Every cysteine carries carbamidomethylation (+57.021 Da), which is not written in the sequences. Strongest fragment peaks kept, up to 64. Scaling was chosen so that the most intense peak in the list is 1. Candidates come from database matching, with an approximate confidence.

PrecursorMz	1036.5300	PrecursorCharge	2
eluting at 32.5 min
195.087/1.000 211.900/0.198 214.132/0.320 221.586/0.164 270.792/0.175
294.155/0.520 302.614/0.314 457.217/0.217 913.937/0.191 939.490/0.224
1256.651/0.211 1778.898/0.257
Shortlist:
- GHVYTEEQRPGTPLFNVK, possible
Observed mass: 2071.045 Da
Matched peaks: b2 = 195.087 | b3 = 294.155 | y15 = 1778.898 | y16^2 = 939.490 | b4 = 457.217 | b16^2 = 913.937

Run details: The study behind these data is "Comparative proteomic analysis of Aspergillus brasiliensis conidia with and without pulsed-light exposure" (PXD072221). Origin (species): Aspergillus brasiliensis CBS 101740. Recorded for this sample: strain: CBS 101740; material: conidia; treatment: pulsed light; dose: 1.24 J/cm2. Digestion was done with trypsin. Spectrometer: Q Exactive HF.